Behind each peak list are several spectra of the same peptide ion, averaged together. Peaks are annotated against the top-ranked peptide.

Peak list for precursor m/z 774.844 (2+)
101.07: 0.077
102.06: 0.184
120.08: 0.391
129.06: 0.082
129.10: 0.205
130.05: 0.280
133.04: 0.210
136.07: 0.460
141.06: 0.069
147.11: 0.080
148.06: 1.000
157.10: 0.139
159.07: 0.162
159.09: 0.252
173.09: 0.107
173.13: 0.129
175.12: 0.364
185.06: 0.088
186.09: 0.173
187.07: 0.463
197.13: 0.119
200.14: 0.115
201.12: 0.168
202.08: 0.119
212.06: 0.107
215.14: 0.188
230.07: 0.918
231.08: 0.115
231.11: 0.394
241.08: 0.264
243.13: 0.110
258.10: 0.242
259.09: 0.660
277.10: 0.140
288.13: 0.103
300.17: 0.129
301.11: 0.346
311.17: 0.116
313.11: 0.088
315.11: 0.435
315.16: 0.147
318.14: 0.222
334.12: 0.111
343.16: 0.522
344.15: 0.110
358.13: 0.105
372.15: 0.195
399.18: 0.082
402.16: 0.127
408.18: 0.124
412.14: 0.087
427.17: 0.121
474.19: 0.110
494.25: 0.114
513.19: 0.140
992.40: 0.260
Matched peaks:
| m/z | ion |
|---|---|
| 148.06 | y1 |
| 277.10 | y2 |
| 334.12 | y3 |
| 343.16 | b3 |
| 130.05 | y1-H2O |
| 259.09 | y2-H2O |
| 212.06 | b2-H2O |
| 427.17 | b4-NH3 |
| 202.08 | a2 |
| 315.16 | a3 |
| 258.10 | internal-AGE |
| 301.11 | internal-ADN |
| 358.13 | internal-DNAG |
| 372.15 | internal-ADNA |
| 402.16 | internal-TADN |
| 474.19 | internal-WTAD |
| 159.09 | imm. W |
| 344.15 | b3 13C |
Assignment: DNLTLWTADNAGEE
How sure: probable, 90%
PTMs: none
Chemical formula: C65H97N17O27
Theoretical neutral mass: 1547.6740 Da
Share of listed intensity explained: 38%
Bond coverage: 4 of 13
Source protein: 14-3-3 protein sigma (SFN, P31947)
Protein positions: 225-238

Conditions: Species: Homo sapiens. Fragment ions were generated by HCD.